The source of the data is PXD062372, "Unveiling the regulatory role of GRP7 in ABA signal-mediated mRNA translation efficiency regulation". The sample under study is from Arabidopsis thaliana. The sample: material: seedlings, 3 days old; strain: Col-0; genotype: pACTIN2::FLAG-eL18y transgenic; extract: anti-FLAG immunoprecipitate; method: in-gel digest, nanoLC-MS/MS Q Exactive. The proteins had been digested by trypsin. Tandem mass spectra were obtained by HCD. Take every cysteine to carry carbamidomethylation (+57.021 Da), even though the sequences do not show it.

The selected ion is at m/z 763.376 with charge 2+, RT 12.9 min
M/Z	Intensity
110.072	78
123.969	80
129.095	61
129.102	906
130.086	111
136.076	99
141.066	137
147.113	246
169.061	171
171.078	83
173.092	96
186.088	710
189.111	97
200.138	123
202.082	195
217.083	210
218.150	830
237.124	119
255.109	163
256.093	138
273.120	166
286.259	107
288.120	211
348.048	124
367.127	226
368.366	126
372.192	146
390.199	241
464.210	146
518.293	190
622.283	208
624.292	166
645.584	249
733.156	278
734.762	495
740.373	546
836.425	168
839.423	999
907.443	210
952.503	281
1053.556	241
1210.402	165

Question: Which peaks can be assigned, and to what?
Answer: 147.113 (y1 +K), 218.150 (y2 +A), 390.199 (y4 +GD), 518.293 (y5 +K), 839.423 (y8 +GTY), 952.503 (y9 +L), 1053.556 (y10 +T), 186.088 (b2 +AN), 273.120 (b3 +S), 129.102 (y1-H2O), 130.086 (y1-NH3), 200.138 (y2-H2O), 372.192 (y4-H2O), 169.061 (b2-NH3), 255.109 (b3-H2O), 256.093 (b3-NH3), 173.092 (internal-AT), 202.082 (internal-NS), 217.083 (internal-SE), 288.120 (internal-SEA), 464.210 (internal-YKGD), 136.076 (Imm-Y)

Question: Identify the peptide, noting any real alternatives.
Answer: ANSEATLGTYKGDAK - 0.99

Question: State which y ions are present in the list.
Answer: y1, y2, y4, y5, y8, y9 and y10.

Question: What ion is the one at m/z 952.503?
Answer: The ion at m/z 952.503 is y9, corresponding to the last 9 residues (LGTYKGDAK), charge 1+.

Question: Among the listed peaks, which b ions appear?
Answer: b2 and b3.

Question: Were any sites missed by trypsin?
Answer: No cut occurred after K11, so the count is 1.